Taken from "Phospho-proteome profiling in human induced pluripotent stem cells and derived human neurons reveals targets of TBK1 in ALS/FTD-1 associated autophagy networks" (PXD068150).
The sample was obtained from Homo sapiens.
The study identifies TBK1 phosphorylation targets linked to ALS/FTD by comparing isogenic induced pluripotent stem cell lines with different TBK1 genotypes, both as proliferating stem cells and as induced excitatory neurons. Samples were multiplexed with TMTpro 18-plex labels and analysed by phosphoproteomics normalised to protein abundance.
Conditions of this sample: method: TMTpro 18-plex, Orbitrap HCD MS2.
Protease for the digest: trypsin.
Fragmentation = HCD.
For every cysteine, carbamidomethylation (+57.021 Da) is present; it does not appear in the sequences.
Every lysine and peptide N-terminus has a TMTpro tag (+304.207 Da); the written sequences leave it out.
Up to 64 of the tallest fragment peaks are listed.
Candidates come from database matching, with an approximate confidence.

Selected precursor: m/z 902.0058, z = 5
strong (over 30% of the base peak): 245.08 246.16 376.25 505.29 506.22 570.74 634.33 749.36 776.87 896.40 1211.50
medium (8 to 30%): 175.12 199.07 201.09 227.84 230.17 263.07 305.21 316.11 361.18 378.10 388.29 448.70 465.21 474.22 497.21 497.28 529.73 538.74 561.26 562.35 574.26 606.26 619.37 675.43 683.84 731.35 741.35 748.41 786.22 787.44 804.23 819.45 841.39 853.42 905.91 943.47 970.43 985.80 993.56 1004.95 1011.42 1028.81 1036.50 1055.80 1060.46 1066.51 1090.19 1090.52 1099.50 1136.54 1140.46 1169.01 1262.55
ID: AEEDM[Oxidation]DEAIEKGEAEQS[Phospho]EEEADEEDKAEDAR, probability 99%
PTMs: oxidation on M5 and phosphorylation on S17
Precursor error: +0.7 ppm
Organism: Homo sapiens
Fragment annotation: 175.12 y1, 201.09 internal EA, 245.08 internal ED, 246.16 y2, 263.07 internal DM[Oxidation], 305.21 whole tag, 316.11 internal DEA, 361.18 y3, 376.25 b1, 378.10 internal DM[Oxidation]D, 497.28 y6^2+, 505.29 b2, 561.26 y5, 562.35 internal EK, 619.37 internal EKG, 634.33 b3, 675.43 internal IEK, 683.84 y9^2+, 731.35 b4-H2O, 741.35 y10^2+, 748.41 internal EKGE, 749.36 b4, 776.87 y11^2+, 841.39 y12^2+, 896.40 b5, 905.91 y13^2+, 943.47 b11^2+, 970.43 y14^2+, 993.56 y6, 1004.95 y15-H3PO4^2+, 1011.42 b6, 1036.50 b13^2+, 1136.54 b15^2+, 1140.46 b7, 1169.01 y18-H3PO4^2+, 1211.50 b8